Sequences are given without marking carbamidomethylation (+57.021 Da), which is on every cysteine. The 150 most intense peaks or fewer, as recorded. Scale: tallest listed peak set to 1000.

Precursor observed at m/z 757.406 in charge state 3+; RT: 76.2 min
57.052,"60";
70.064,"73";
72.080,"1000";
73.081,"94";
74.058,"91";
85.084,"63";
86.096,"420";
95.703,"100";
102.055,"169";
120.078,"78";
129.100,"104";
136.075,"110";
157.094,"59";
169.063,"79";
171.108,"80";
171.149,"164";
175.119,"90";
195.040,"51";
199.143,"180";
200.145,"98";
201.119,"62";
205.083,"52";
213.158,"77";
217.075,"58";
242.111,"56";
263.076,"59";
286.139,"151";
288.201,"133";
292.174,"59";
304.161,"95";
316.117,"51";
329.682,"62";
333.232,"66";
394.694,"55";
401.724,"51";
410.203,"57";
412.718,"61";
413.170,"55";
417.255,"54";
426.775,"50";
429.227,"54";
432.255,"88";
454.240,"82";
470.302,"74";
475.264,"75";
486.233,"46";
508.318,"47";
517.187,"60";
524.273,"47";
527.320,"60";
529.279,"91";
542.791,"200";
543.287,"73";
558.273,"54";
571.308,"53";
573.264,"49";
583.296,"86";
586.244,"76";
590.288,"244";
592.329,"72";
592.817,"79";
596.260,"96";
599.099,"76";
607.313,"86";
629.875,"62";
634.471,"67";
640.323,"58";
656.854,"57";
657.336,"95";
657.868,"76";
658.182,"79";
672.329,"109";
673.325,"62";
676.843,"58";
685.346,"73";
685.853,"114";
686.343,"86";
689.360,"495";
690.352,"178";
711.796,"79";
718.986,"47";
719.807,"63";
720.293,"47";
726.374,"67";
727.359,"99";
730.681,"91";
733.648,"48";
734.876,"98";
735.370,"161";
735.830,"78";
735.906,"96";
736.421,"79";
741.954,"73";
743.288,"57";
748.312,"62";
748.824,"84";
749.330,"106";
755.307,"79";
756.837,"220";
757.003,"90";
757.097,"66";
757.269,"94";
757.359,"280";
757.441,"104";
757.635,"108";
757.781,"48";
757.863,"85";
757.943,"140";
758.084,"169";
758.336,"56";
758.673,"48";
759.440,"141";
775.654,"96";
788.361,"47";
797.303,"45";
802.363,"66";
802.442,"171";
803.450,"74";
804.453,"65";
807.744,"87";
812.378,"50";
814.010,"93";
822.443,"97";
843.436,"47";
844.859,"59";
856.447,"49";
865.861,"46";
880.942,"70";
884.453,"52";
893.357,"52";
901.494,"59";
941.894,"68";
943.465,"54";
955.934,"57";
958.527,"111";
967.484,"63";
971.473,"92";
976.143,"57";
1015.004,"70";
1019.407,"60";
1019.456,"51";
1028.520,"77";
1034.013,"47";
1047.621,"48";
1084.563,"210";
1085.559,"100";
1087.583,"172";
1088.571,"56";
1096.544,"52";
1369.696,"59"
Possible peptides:
1. VVGGTINNSELVEGVIVDK(carb)ER, 90%
PTMs: carbamylation on K19
Chemical formula: C96H164N28O35
Theoretical neutral mass: 2269.1914 Da
Backbone bonds with an ion: 13 of 20
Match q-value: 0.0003
Observed mass: 2269.196 Da
Order not fixed by the main ion series: G3-I6, N7-E10
Marked peaks: 72.080 imm. V, 86.096 imm. L/I, 102.055 imm. E, 171.149 a2, 175.119 y1, 199.143 b2, 286.139 int. VEG, 304.161 y2, 401.724 y6++, 475.264 y3, 527.320 b6, 573.264 y4-NH3, 590.288 y4, 672.329 y5-NH3, 689.360 y5, 802.442 y6, 803.450 y6 iso1, 804.453 y6 iso2, 901.494 y7, 958.527 y8, 971.473 b10, 1084.563 b11, 1085.559 b11 iso1, 1087.583 y9, 1369.696 b14

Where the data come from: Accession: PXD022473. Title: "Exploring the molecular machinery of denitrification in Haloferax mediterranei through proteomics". The specimen is from Haloferax mediterranei ATCC 33500. Sample details: strain: R-4 (ATCC 33500); material: membrane fraction (detergent micelles); genotype: wild type; treatment: anaerobic with 50 mM nitrate (denitrifying); time: 6 days anaerobic incubation; medium: 20% salt water with 0.5% yeast extract; extract: Triton X-100 solubilised membrane proteins; method: reversed-phase peptide LC, positive ESI QTOF, Auto MS/MS. Digestion of the proteins employed trypsin. Peptides were fragmented with CID.